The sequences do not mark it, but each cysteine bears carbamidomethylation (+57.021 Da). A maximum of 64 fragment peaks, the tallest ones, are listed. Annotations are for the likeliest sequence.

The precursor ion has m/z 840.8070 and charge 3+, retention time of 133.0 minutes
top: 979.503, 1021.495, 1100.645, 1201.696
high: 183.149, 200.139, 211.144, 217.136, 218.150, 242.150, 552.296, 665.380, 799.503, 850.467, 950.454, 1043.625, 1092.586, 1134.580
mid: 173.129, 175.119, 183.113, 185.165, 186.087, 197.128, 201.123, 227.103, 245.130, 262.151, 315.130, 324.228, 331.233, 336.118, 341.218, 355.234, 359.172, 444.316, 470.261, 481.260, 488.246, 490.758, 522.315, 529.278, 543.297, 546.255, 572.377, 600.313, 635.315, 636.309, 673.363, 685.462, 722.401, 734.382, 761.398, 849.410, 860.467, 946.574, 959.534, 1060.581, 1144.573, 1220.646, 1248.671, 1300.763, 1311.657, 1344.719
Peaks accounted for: 186.09 = GQ internal, 200.14 = y2-H2O, 201.12 = y2-NH3, 217.14 = a2, 218.15 = y2, 242.15 = LQ internal, 245.13 = b2, 315.13 = GQE internal, 331.23 = y3, 341.22 = LQV internal, 355.23 = LQL internal, 359.17 = PFN internal, 444.32 = y4, 470.26 = ELQV internal, 481.26 = b4, 522.32 = y9++, 552.30 = b5, 572.38 = y5, 600.31 = PFNLQ internal, 665.38 = b6, 685.46 = y6, 722.40 = b7, 799.50 = y7, 850.47 = b8, 946.57 = y8, 979.50 = b9, 1043.63 = y9, 1092.59 = b10, 1100.65 = y10, 1201.70 = y11, 1220.65 = b11, 1300.76 = y12
Matches: {"MIVHAIGQELQVTGPFNLQLIAK": "very strong"}
Modified residues: none
Precursor mass error: +2.3 ppm
Backbone bonds with an ion: 19 of 22
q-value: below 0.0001
Species: Dicentrarchus labrax
Observed mass: 2519.399 Da

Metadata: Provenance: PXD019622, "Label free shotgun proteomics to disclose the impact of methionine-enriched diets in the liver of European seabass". Sample source (organism): Dicentrarchus labrax. Peptides were produced with trypsin as the protease. The spectra were recorded on Q Exactive.